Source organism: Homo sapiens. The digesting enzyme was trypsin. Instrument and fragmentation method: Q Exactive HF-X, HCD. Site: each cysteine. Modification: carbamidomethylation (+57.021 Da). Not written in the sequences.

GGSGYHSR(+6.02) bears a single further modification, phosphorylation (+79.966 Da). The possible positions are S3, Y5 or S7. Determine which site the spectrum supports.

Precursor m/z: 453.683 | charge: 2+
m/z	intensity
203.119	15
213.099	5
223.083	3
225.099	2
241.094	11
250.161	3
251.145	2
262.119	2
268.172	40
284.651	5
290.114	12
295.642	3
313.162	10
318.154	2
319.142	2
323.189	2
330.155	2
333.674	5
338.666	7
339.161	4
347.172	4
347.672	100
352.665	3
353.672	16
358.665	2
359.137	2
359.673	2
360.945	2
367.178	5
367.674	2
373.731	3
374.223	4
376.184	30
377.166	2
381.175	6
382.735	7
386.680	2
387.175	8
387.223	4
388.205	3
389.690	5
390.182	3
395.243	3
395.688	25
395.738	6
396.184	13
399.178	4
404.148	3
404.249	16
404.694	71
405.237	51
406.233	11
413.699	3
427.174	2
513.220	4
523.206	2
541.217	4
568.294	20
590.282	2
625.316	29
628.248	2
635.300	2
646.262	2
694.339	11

y5^2 at 313.162, y4 at 568.294 and y5 at 625.316 will fit S3 but will not fit Y5. With the modification on S3 there is a fit to y2 at 268.172, y4 at 568.294 and y5 at 625.316; with it on S7 there is not. The peptide is GGS(+79.97)GYHSR(+6.02), with the modification on S3.

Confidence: 99%
Marked peaks: 225.099 internal HS | 241.094 b4-H3PO4 | 250.161 y2-H2O | 251.145 y2-NH3 | 268.172 y2 | 284.651 y4^2 | 313.162 y5^2 | 347.672 y6-H3PO4^2 | 376.184 y7-H3PO4^2 | 387.223 y3-H2O | 388.205 y3-NH3 | 404.694 p-H3PO4^2 | 541.217 b6-H3PO4 | 568.294 y4 | 625.316 y5 | 628.248 b7-H3PO4 | 694.339 y6-H3PO4